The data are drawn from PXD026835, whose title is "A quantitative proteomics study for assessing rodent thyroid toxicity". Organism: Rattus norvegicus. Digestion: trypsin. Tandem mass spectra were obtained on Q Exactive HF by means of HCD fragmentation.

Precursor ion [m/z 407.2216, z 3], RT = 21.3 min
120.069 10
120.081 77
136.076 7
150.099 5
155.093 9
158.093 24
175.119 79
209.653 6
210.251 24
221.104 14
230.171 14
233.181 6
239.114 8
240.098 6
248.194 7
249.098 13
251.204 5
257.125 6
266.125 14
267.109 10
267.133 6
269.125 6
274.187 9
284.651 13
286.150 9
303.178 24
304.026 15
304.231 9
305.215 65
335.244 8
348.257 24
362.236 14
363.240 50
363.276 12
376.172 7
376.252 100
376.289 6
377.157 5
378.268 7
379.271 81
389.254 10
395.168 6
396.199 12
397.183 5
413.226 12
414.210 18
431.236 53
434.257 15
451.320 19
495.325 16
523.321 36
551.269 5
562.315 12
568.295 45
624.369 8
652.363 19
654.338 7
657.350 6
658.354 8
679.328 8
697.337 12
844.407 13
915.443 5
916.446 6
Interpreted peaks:
175.119: y1+
303.178: y2+
431.236: y3+
568.295: y4+
284.651: y4++
697.337: y5+
844.407: y6+
376.252: b1+
523.321: b2+
652.363: b3+
158.093: y1-NH3+
286.150: y2-NH3+
413.226: y3-H2O+
414.210: y3-NH3+
551.269: y4-NH3+
679.328: y5-H2O+
348.257: a1+
495.325: a2+
624.369: a3+
239.114: EH-CO internal
249.098: EH-H2O internal
257.125: QQ internal
266.125: HQ internal
267.109: EH internal
377.157: EHQ-H2O internal
395.168: EHQ internal
120.081: Imm-F
305.215: tag ion
Best hit: (+304.21)-AFEHQQR
Estimated probability: 0.99
Modified residues: a TMTpro tag on the N-terminus
Formula: C47[13C]7H83N15[15N]2O15
Monoisotopic mass: 1218.6430 Da
Precursor mass error: -0.0 ppm
Backbone bonds with an ion: 6 of 6
Order not shown by the fragments: none